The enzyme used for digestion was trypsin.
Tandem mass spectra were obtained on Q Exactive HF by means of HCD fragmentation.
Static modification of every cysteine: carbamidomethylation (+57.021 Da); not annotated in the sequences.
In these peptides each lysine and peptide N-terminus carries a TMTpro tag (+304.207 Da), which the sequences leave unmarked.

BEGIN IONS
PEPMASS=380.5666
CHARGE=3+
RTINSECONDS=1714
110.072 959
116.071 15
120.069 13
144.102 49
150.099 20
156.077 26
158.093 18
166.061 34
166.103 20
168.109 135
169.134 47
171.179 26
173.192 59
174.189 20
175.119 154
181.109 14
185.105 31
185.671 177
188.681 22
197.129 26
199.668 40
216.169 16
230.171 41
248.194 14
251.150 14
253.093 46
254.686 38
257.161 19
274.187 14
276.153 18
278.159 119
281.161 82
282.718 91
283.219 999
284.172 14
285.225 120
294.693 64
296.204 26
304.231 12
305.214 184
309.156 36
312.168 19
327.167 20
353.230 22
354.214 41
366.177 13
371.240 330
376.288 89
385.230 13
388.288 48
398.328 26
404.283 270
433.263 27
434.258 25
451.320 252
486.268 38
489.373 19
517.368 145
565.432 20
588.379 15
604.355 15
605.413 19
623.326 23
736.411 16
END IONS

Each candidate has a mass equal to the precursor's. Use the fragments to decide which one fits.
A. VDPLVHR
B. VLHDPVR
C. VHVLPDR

B
Matched b and y ions: 3 for A, 10 for B and 3 for C.

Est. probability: 0.99
Identified fragments:
- immonium H, 110.072
- y_1-NH3, 158.093
- int(PV-CO), 169.134
- y_1, 175.119
- int(PV), 197.129
- int(LH), 251.150
- int(HD), 253.093
- y_2-NH3, 257.161
- y_2, 274.187
- cleaved tag, 305.214
- y_5(2+), 312.168
- y_3-H2O, 353.230
- y_3-NH3, 354.214
- int(LHD), 366.177
- y_3, 371.240
- a_1, 376.288
- b_4(2+), 385.230
- b_1, 404.283
- y_4, 486.268
- a_2, 489.373
- b_2, 517.368
- y_5, 623.326
- y_6, 736.411